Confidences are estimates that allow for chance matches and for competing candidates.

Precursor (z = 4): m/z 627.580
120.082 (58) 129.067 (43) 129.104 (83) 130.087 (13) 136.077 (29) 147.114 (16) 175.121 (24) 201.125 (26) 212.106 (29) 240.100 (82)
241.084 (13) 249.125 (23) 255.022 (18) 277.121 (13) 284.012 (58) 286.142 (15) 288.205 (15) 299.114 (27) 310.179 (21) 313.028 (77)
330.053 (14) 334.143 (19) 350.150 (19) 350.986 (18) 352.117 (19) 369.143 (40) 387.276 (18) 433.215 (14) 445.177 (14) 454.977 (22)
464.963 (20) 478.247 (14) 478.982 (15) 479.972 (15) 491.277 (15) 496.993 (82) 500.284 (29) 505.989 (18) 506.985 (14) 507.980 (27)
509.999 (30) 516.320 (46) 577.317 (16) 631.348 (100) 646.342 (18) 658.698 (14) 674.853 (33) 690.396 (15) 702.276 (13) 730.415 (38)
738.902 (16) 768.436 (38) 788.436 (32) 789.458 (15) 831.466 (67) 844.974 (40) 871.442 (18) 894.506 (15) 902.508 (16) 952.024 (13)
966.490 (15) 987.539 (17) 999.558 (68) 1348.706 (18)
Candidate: EQEFADVIVKPHDPATVDEVLR (prob. 0.99)
Matched intensity: 53% | Bonds covered: 16 of 21 | Taxon: Homo sapiens
Fragment ions: 120.08 F immonium, 175.12 y1, 201.13 int TV, 240.10 b2-H2O, 241.08 b2-NH3, 249.13 int EF-CO, 277.12 int EF, 286.14 int ADV, 288.21 y2, 334.14 int FAD, 350.15 int PHD, 369.14 b3-H2O, 387.28 y3, 433.22 int FADV, 478.25 int KPHD, 491.28 y9-H2O^2, 500.28 y9^2, 516.32 y4, 631.35 y5, 658.70 y18^3, 674.85 y12^2, 702.28 b6-H2O, 730.42 y6, 738.90 y13^2, 788.44 y14^2, 831.47 y7, 844.97 y15^2, 894.51 y16^2, 902.51 y8, 952.02 y17^2, 987.54 y18^2, 999.56 y9, 1348.71 y12

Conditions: The analysed material came from Homo sapiens. Precursor fragmentation: HCD.